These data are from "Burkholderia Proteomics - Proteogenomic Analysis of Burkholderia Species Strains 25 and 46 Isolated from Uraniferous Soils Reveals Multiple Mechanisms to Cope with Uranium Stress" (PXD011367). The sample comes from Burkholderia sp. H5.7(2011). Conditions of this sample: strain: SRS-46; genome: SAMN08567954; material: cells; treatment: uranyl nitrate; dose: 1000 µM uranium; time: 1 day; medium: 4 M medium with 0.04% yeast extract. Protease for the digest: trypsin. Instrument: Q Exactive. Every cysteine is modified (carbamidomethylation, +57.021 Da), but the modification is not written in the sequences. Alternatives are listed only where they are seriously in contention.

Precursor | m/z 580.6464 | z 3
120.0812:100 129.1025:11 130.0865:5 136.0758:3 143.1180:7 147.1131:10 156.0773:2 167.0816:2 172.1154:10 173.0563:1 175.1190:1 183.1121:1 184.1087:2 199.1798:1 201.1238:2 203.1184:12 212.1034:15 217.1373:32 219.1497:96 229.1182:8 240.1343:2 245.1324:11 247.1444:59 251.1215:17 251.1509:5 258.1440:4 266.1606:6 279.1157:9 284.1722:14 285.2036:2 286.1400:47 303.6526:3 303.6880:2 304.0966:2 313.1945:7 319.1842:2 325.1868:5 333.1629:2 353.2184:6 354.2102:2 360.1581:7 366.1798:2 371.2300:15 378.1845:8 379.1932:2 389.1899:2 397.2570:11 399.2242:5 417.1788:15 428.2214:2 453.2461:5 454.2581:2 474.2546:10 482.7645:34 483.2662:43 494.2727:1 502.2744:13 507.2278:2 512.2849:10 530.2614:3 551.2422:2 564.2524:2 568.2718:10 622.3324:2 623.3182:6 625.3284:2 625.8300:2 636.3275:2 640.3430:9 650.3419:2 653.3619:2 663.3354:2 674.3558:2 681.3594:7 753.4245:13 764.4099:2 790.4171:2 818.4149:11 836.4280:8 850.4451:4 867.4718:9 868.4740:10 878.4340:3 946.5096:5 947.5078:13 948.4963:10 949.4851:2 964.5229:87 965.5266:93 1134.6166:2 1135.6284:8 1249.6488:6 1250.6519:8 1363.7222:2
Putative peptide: VFMLDGLPNLQDLHK, 99%
Modified residues: none | Elemental formula: C79H126N20O22S | Calculated mass: 1738.9076 Da | Precursor error: +5.6 ppm | Intensity explained: 79% | Bond coverage: 12 of 14 | Neutral mass: 1738.917 Da | Residues whose order the peaks leave open: V1-F2, G6-L7
Peak labels: 120.0812 (imm(F)) | 129.1025 (y1-H2O) | 130.0865 (y1-NH3) | 147.1131 (y1) | 173.0563 (int DG) | 184.1087 (int PN-CO) | 201.1238 (int LD-CO) | 212.1034 (int PN) | 217.1373 (int ML-CO) | 219.1497 (a2) | 229.1182 (int LD) | 245.1324 (int ML) | 247.1444 (b2) | 251.1215 (int FM-CO) | 251.1509 (int LH) | 266.1606 (y2-H2O) | 279.1157 (int FM) | 284.1722 (y2) | 286.1400 (int LDG) | 325.1868 (int LPN) | 360.1581 (int MLD) | 366.1798 (int DLH) | 378.1845 (b3) | 397.2570 (y3) | 399.2242 (int LDGL) | 417.1788 (int MLDG) | 453.2461 (int PNLQ) | 474.2546 (y8-NH3²⁺) | 482.7645 (y8²⁺) | 494.2727 (y4-H2O) | 507.2278 (int FMLD) | 512.2849 (y4) | 568.2718 (int PNLQD) | 622.3324 (y5-H2O) | 623.3182 (y5-NH3) | 625.3284 (y11²⁺) | 625.8300 (y11²⁺ iso1) | 640.3430 (y5) | 681.3594 (int PNLQDL) | 753.4245 (y6) | 850.4451 (y7-NH3) | 867.4718 (y7) | 868.4740 (y7 iso1) | 946.5096 (y8-H2O) | 964.5229 (y8) | 965.5266 (y8 iso1) | 1134.6166 (y10) | 1249.6488 (y11) | 1250.6519 (y11 iso1)